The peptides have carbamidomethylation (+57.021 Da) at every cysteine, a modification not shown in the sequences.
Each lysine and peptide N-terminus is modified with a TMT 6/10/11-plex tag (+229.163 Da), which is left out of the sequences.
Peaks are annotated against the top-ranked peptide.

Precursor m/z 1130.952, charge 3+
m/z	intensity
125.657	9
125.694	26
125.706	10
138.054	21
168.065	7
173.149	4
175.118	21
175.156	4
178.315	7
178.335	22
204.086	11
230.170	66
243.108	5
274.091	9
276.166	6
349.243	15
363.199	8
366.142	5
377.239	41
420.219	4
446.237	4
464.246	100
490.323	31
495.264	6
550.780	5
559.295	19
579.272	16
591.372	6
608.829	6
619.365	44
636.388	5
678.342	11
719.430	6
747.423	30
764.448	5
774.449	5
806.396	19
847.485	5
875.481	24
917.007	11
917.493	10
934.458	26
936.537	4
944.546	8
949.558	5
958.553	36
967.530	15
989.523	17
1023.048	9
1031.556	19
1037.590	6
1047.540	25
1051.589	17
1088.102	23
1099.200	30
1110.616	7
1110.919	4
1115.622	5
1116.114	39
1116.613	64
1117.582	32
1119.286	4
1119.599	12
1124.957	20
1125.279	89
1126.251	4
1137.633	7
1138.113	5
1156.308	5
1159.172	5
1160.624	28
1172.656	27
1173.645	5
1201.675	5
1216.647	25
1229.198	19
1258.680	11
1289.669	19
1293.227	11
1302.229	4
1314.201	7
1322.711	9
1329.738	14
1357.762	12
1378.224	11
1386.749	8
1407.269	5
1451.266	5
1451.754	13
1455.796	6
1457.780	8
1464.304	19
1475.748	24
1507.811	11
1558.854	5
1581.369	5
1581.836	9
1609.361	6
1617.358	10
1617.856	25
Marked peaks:
175.12: y1
276.17: y2
363.20: y3
464.25: y4
579.27: y5
678.34: y6
806.40: y7
934.46: y8
1047.54: y9
1160.62: y10
1289.67: y11
1475.75: y12
917.01: y13^2
967.53: y14^2
1031.56: y15^2
1088.10: y16^2
1137.63: y17^2
1201.68: y18^2
1258.68: y19^2
1322.71: y20^2
1386.75: y21^2
1451.27: y22^2
1507.81: y23^2
377.24: b1
490.32: b2
619.37: b3
747.42: b4
875.48: b5
989.52: b6
1117.58: b7
1216.65: b8
1329.74: b9
1558.85: b11
958.55: b12^2
1051.59: b13^2
1116.11: b14^2
1172.66: b15^2
1229.20: b16^2
1293.23: b17^2
1464.30: b20^2
446.24: y4-H2O
1023.05: y15-NH3^2
1314.20: y20-NH3^2
1378.22: y21-NH3^2
1455.80: b20-NH3^2
349.24: a1
591.37: a3
719.43: a4
847.49: a5
1124.96: prec-H2O^3
1125.28: prec-NH3^3
243.11: QN internal
230.17: cleaved tag
1116.61: b14^2 13C
Possible peptides:
  FLEQQNQVLQTKWELLQQVDTSTR (99%)
Modified residues: only the fixed ones
Elemental formula: C145[13C]8H246N38[15N]2O46
Intensity explained: 74%
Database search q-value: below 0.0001
Organism: Homo sapiens
Precursor neutral mass: 3389.834 Da

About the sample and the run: Biological source: Homo sapiens. The sample: material: cultured cells. The digestion used trypsin. Acquired on Orbitrap Fusion Lumos with HCD.